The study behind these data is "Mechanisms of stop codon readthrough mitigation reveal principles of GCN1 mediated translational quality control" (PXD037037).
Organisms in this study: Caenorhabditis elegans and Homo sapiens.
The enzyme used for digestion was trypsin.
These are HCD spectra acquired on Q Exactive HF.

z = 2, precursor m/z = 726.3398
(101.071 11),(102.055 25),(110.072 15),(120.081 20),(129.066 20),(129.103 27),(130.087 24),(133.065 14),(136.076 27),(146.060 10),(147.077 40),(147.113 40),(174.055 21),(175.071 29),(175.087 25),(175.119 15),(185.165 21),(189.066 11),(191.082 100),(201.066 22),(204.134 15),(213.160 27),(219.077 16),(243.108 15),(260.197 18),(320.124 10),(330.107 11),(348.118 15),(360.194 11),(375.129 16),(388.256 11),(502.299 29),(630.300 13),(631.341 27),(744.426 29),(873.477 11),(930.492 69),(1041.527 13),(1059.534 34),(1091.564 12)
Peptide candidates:
#1 SSW(diox)EGELENQLK | 90%
Theoretical neutral mass: 1450.6576 Da | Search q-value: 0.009 | Residues the ladder does not order: none
Fragment matches: imm(Q) 101.071; imm(E) 102.055; y1-H2O 129.103; y1-NH3 130.087; a2 147.077; y1 147.113; b2 175.071; int NQ 243.108; y2 260.197; int W(diox)E-CO 320.124; int W(diox)E-H2O 330.107; int W(diox)E 348.118; b3-H2O 375.129; y3 388.256; y4 502.299; y10-H2O++ 630.300; y5 631.341; y6 744.426; y7 873.477; y8 930.492; y9-H2O 1041.527; y9 1059.534